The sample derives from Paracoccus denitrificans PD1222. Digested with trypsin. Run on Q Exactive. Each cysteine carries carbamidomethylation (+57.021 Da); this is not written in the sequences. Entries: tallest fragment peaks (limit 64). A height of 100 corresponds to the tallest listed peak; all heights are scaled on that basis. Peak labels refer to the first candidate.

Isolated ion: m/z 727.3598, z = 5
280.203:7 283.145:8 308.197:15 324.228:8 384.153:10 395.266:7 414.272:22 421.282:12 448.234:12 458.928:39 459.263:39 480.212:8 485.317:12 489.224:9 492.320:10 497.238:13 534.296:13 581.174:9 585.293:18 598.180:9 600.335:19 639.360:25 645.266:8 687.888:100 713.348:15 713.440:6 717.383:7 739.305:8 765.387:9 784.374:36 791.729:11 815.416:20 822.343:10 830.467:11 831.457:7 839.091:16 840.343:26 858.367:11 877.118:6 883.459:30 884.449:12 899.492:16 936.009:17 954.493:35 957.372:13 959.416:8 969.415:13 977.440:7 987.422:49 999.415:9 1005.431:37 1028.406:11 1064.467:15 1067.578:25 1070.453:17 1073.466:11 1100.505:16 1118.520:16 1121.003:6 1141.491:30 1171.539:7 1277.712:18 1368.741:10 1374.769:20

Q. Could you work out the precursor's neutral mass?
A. First m/z − 1.00728, then × 5: 3631.763 Da.

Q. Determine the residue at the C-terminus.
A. Arginine, i.e. R.

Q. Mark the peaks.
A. y(3) (448.234), y(4) (585.293), y(5) (713.348), y(7) (883.459), y(8) (954.493), y(9) (1067.578), y(9)++ (534.296), y(11) (1277.712), y(11)++ (639.360), y(12) (1374.769), y(12)++ (687.888), y(12)+++ (458.928), y(17)++ (936.009), y(21)+++ (791.729), y(22)+++ (815.416), y(23)+++ (839.091), b(7) (858.367), b(8) (1005.431), b(9) (1118.520), b(19)++ (1073.466), b(6)-H2O (739.305), b(7)-H2O (840.343), b(8)-H2O (987.422), b(9)-H2O (1100.505), b(10)-H2O (1171.539), b(19)-H2O++ (1064.467), b(20)-H2O++ (1121.003), a(8) (977.440), int. IPP (308.197), int. PIL (324.228), int. PGDN (384.153), int. PILA (395.266), int. IPPI (421.282), int. PPILA (492.320), int. PGDNI (497.238), y(12)+++ isotope (459.263)

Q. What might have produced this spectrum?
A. ELDFHDTFLAADYSHPGDNIPPILAVAQHCLR
Confidence in the match: very strong

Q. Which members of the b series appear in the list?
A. b7, b8, b9 and b19.

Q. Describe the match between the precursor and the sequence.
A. The calculated m/z comes out at 727.3576, for an error of +3.0 ppm.

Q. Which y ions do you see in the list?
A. y3, y4, y5, y7, y8, y9, y11, y12, y17, y21, y22 and y23.